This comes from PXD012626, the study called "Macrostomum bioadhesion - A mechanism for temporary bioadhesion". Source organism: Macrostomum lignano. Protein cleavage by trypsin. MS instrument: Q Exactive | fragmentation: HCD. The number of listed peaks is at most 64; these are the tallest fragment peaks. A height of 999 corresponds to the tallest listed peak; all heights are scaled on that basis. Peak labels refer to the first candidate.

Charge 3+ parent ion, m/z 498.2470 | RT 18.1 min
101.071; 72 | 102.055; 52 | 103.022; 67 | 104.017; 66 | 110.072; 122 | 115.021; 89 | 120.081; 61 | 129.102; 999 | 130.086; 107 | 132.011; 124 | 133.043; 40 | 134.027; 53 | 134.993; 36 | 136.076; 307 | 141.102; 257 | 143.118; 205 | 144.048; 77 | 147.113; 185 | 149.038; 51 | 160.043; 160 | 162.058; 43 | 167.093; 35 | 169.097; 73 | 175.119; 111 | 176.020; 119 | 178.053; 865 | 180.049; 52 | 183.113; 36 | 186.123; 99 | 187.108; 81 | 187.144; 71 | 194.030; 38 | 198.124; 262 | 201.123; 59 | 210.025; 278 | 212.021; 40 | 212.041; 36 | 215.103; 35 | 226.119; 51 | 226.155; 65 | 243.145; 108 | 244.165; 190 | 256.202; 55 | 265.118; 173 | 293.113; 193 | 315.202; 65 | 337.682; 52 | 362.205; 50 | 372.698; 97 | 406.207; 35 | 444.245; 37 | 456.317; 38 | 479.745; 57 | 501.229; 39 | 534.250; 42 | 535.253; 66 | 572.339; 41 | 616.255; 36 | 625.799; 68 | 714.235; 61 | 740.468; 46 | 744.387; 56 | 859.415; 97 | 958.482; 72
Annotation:
y1 +K	147.113
y2 +P	244.165
y3 +A	315.202
y4 +E	444.245
y5 +K	572.339
y7 +GD	744.387
y7(2+)	372.698
y8 +D	859.415
y9 +V	958.482
y9(2+)	479.745
y11(2+) +YE	625.799
b2 +[Carbamidomethyl]-GK	243.145
b3 +Y	406.207
b4 +E	535.253
y1-H2O	129.102
y1-NH3	130.086
y2-H2O	226.155
b2-NH3	226.119
immonium E	102.055
immonium Y	136.076
Sequence: [Carbamidomethyl]-GKYEVDGDKEAPK 0.65; or GK[Carbamidomethyl]YEVDGDKEAPK 0.05; or another sequence or form 0.30
The fragments leave the site open.
Precursor neutral mass: 1491.719 Da